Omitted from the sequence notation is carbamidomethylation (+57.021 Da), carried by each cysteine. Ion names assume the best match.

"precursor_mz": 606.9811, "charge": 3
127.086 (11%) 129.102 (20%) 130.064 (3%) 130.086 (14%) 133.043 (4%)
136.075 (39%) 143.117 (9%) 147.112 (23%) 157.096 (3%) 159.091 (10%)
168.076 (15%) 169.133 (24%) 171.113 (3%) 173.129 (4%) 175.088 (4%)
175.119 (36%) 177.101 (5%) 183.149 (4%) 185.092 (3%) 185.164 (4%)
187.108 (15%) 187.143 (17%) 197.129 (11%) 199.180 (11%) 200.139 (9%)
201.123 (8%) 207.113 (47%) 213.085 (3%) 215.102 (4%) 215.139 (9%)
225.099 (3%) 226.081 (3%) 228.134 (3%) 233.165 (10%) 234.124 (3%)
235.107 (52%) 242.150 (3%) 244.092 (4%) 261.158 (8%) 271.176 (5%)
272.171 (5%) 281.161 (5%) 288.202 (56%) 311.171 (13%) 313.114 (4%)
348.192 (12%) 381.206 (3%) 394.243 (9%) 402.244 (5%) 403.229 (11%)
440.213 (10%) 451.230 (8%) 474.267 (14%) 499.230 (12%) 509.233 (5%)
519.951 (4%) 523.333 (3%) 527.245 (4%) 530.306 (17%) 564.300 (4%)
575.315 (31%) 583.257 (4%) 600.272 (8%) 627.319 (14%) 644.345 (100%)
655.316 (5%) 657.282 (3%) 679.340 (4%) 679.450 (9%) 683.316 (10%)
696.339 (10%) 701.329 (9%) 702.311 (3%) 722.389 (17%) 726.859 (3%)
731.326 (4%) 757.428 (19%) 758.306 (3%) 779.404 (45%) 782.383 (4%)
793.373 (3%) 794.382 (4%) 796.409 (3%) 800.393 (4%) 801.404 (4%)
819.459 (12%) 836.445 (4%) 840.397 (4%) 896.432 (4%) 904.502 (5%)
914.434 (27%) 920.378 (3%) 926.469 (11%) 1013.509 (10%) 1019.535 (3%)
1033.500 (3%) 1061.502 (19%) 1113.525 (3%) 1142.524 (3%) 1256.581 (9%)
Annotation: 644.345 (y(5)) | 288.202 (y(2)) | 175.119 (y(1)) | 914.434 (b(8)) | 1061.502 (b(9)) | 757.428 (y(6)) | 530.306 (y(4)) | 187.108 (a(2)) | 474.267 (internal VNFI) | 627.319 (y(5)-NH3) | 499.230 (b(4)) | 683.316 (b(6)-H2O) | 701.329 (b(6)) | 600.272 (b(5)) | 904.502 (y(7)) | 402.244 (y(3)) | 271.176 (y(2)-NH3) | 782.383 (b(7)-H2O) | 896.432 (b(8)-H2O) | 801.404 (b(7) M+1) | 215.102 (b(2)) | 800.393 (b(7)) | 1033.500 (a(9))
Suggested sequence: DVFHTTVNFINQNLR at M+1
Probability correct: 90%
Modifications: none; Formula: C81H124N24O24; Calculated mass: 1816.9220 Da; Explained intensity: 35%; Source protein: BH3-interacting domain death agonist (BID, P55957); Residues: 169-183

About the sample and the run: Taxonomy: Homo sapiens. The digest was prepared with trypsin. These are HCD spectra.